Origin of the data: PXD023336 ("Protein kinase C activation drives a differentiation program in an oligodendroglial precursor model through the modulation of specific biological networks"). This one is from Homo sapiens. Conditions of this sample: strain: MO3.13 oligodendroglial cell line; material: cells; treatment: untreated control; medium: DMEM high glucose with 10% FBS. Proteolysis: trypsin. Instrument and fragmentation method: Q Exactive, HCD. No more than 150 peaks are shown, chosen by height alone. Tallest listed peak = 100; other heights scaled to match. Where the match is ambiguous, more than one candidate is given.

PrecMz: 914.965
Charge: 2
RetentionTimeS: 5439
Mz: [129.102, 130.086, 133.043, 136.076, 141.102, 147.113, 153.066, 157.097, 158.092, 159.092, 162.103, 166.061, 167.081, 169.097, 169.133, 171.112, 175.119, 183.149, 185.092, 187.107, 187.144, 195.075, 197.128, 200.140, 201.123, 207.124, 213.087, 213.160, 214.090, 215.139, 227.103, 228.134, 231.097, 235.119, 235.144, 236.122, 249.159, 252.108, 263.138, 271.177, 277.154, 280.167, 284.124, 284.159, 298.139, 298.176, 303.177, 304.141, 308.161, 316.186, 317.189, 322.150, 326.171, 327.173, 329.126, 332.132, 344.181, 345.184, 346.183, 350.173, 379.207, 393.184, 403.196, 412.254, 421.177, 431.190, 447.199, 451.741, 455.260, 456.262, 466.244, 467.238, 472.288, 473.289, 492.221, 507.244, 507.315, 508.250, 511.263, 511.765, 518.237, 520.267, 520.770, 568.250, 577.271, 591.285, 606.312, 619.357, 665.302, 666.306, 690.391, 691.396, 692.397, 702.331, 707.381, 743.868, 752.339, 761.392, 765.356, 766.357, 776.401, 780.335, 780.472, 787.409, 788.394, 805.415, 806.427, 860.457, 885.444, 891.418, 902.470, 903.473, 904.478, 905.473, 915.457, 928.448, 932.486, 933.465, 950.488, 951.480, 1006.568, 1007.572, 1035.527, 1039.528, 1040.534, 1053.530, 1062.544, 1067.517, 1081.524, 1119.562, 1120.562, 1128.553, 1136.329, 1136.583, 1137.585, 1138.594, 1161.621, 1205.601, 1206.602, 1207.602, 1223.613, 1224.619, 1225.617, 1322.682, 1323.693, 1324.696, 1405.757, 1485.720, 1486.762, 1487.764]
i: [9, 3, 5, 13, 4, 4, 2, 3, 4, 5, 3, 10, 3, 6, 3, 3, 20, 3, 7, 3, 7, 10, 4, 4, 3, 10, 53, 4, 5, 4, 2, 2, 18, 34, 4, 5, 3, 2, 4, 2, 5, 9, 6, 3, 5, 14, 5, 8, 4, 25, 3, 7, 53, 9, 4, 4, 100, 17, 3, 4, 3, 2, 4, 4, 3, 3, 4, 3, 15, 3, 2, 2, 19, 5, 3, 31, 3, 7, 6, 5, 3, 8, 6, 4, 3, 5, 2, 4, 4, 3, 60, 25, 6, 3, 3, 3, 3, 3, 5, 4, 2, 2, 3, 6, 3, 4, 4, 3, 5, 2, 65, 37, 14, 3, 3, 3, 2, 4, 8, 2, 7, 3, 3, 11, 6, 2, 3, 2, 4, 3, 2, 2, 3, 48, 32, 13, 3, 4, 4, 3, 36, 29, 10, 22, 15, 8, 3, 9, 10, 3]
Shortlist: {"[Acetyl]-STLYVSPHPDAFPSLR": "99%"}
Elemental formula: C84H125N21O25 | Monoisotopic mass: 1827.9155 Da | Intensity explained: 81% | Bonds covered: 12 of 15
Fragment assignments:
mz,ion
344.18,b3
902.47,y8
690.39,y6
326.17,b3-H2O
213.09,b2-H2O
1136.58,y10
903.47,y8 isotope
1223.61,y11
235.12,internal PH
1137.59,y10 isotope
507.24,b4
1224.62,y11 isotope
691.40,y6 isotope
316.19,a3
1322.68,y12
175.12,y1
472.29,y4
231.10,b2
345.18,b3 isotope
1323.69,y12 isotope
455.26,y4-NH3
298.18,internal PSL
904.48,y8 2nd isotope
136.08,imm Y
1138.59,y10 2nd isotope
1039.53,y9
1225.62,y11 2nd isotope
207.12,internal PH-CO
327.17,b3-H2O isotope
280.17,internal PSL-H2O
520.27,y9 2+
304.14,internal SPH-H2O
1324.70,y12 2nd isotope
185.09,internal SP
508.25,b4 isotope
187.14,internal TL-CO
322.15,internal SPH
787.41,y7-H2O
284.12,internal PDA
520.77,y9 2+ isotope
1040.53,y9 isotope
511.26,y9-H2O 2+
169.10,internal VS-H2O
692.40,y6 2nd isotope
511.77,y9-H2O 2+ isotope
473.29,y4 isotope
214.09,b2-H2O isotope
236.12,internal PH isotope
885.44,y8-NH3
277.15,internal LY
1205.60,y11-H2O
805.42,y7
1206.60,y11-H2O isotope
215.14,internal TL
619.36,y5
235.14,internal YV-CO
263.14,internal YV
665.30,internal PHPDAF
350.17,internal YVS
158.09,y1-NH3
197.13,internal TL-H2O
403.20,internal AFPS
447.20,internal PHPD
905.47,y8 3rd isotope
456.26,y4-NH3 isotope
451.74,y8 2+
317.19,a3 isotope
788.39,y7-NH3
249.16,internal LY-CO
431.19,internal PDAF
201.12,internal SL
518.24,internal PHPDA
1207.60,y11-H2O 2nd isotope
666.31,internal PHPDAF isotope
187.11,internal VS
157.10,internal SP-CO
284.16,internal VSP
1119.56,y10-NH3
167.08,internal SP-H2O
606.31,b5
271.18,y2-NH3
1120.56,y10-NH3 isotope